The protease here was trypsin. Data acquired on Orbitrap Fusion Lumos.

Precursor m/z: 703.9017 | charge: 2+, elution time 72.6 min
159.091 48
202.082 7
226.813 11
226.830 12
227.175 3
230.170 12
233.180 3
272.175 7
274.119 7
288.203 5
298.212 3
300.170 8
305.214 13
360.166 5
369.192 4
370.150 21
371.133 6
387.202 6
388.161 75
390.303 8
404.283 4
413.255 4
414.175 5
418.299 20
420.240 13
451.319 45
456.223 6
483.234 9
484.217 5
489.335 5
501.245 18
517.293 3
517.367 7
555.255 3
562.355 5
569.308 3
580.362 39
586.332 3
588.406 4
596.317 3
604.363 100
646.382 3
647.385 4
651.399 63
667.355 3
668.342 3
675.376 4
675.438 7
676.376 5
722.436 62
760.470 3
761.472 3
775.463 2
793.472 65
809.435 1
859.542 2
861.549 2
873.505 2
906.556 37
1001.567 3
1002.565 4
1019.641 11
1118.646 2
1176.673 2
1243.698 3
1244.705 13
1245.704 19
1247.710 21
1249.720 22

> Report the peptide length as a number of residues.
A total of 10 residues.

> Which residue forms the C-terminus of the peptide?
The residue is lysine (K).

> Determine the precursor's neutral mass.
Evaluating 2 × (m/z − 1.00728) gives 1405.789 Da.

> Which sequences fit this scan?
NSWLLAAAEK(tmtpro)
Certainty: confident

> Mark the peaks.
y1 +K(tmtpro) = 451.32, y2 +E = 580.36, y3 +A = 651.40, y4 +A = 722.44, y5 +A = 793.47, y6 +L = 906.56, y7 +L = 1019.64, b2 +NS = 202.08, b3 +W = 388.16, b4 +L = 501.25, y2-H2O = 562.36, y5-H2O = 775.46, b3-H2O = 370.15, b3-NH3 = 371.13, b4-H2O = 483.23, b4-NH3 = 484.22, b5-H2O = 596.32, b6-H2O = 667.36, b6-NH3 = 668.34, b8-H2O = 809.44, a3 = 360.17, int(LL) = 227.18, int(WL-CO) = 272.18, int(SW) = 274.12, int(LLA) = 298.21, int(WL) = 300.17, int(SWL-H2O) = 369.19, int(SWL) = 387.20, int(WLL) = 413.26, immonium W = 159.09, cleaved tag = 305.21